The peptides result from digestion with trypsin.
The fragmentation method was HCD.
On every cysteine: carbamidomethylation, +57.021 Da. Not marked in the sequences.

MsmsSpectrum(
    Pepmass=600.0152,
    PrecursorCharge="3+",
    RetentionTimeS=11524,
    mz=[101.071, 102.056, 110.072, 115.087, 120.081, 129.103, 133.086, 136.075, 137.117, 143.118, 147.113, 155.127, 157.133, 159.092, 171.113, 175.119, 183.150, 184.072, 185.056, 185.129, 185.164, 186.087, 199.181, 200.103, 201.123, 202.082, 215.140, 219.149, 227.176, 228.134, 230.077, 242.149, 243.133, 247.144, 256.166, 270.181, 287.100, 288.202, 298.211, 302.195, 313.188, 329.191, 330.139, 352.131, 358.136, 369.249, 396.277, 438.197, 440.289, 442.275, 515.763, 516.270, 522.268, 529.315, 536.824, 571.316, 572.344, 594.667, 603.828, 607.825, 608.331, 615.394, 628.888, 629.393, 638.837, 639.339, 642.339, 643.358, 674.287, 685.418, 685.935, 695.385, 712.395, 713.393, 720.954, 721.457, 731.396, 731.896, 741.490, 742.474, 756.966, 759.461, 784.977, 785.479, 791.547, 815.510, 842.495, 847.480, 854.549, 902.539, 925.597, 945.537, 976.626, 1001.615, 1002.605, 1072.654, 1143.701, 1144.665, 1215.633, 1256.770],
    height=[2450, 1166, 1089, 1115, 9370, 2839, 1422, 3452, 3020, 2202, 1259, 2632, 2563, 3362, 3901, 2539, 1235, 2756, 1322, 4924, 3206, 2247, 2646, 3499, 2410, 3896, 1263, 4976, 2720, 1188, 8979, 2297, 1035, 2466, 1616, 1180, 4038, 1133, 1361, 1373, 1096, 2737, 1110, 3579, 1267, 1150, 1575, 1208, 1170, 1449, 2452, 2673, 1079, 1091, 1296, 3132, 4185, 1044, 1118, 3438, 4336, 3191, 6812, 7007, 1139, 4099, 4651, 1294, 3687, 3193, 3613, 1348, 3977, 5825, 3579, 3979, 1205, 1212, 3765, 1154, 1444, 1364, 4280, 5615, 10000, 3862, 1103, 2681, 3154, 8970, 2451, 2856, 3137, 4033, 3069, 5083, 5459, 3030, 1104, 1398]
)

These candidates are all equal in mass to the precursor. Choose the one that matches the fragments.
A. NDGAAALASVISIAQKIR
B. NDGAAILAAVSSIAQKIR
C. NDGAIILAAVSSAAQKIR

NDGAAILAAVSSIAQKIR (B).

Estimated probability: 99%
Fragment ions:
230.077	b2
902.539	y8
629.393	y12^2 isotope
628.888	y12^2
785.479	y16^2 isotope
1143.701	y11
1072.654	y10
784.977	y16^2
572.344	y11^2
287.100	b3
1001.615	y9
721.457	y14^2 isotope
202.082	a2
815.510	y7
720.954	y14^2
200.103	GAA internal
685.418	y13^2
615.394	y5
175.119	y1
101.071	imm Q
242.149	AAV internal
256.166	AAI internal
1256.770	y12
298.211	AIL internal
536.824	y10^2
358.136	b4
369.249	AAIL internal
288.202	y2
330.139	a4
842.495	y17^2
313.188	IAQ internal